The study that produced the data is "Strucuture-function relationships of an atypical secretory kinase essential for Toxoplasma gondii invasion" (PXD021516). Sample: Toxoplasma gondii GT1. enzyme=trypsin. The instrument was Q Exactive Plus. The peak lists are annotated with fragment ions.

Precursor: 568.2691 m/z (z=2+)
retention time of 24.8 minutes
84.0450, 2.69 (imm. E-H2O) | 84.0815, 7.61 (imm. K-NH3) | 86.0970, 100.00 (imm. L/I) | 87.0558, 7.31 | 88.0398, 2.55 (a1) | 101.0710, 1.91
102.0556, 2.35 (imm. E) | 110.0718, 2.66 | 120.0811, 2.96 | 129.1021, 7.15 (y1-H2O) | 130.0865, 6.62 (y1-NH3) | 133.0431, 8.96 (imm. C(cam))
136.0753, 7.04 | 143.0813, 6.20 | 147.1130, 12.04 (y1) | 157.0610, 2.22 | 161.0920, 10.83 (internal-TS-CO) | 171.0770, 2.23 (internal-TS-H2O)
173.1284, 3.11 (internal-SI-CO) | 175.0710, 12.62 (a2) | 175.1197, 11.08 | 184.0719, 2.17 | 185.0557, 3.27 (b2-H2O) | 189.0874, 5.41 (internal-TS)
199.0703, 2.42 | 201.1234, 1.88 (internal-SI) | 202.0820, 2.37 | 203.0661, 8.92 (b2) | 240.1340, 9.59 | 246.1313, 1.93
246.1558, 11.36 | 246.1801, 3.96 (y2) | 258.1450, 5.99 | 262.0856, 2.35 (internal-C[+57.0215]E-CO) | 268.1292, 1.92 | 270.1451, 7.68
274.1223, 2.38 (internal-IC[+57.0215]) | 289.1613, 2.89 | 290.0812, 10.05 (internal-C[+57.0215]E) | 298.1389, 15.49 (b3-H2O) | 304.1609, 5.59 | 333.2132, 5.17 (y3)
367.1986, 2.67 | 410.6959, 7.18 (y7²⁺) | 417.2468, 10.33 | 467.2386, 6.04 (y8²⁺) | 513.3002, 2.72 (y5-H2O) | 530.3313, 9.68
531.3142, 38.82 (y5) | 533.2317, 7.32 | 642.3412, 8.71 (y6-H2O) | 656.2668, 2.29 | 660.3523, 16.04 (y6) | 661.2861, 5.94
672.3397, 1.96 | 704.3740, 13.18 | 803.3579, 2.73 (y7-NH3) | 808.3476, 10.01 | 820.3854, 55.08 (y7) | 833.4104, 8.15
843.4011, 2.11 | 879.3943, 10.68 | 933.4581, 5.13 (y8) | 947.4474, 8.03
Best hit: DSIC[+57.0215]EPTSVK, 99%
Modified residues: carbamidomethylation on C4 | Formula: C46H78N12O19S | Error: +0.8 ppm | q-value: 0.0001 | Neutral mass: 1134.524 Da
Looks chimeric with: ASVAFQGDDAR, charge 2, m/z 568.77; its peaks: 175.1197 -> y1, 246.1558 -> y2, 258.1450 -> b3, 533.2317 -> y5, 661.2861 -> y6, 879.3943 -> y8